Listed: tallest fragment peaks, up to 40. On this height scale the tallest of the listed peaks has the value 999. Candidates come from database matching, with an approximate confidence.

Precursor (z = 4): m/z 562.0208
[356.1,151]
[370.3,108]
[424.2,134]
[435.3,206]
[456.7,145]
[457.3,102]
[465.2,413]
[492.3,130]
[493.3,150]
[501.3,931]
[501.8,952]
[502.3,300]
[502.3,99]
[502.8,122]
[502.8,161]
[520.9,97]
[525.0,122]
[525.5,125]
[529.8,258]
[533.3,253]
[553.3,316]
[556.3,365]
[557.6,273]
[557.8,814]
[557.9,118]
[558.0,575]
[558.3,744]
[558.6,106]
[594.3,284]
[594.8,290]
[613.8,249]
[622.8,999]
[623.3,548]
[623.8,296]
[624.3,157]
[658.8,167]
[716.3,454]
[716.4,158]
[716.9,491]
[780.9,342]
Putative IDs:
* C[+57.0215]RPAAGPFPGSQTSDTLPEVSA - unlikely, 30%
Neutral mass: 2244.054 Da
Assignments:
mz,ion
556.3,b5
557.8,precursor-18^4
613.8,b12^2
716.3,y7

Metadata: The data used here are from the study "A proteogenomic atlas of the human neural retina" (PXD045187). Sample from Homo sapiens. Sample conditions: material: neural retina; clinical group: healthy (no visual impairment). Digestion: chymotrypsin. Spectra were acquired on timsTOF Pro 2. Fragment masses are of low resolution, good to about 0.5 m/z.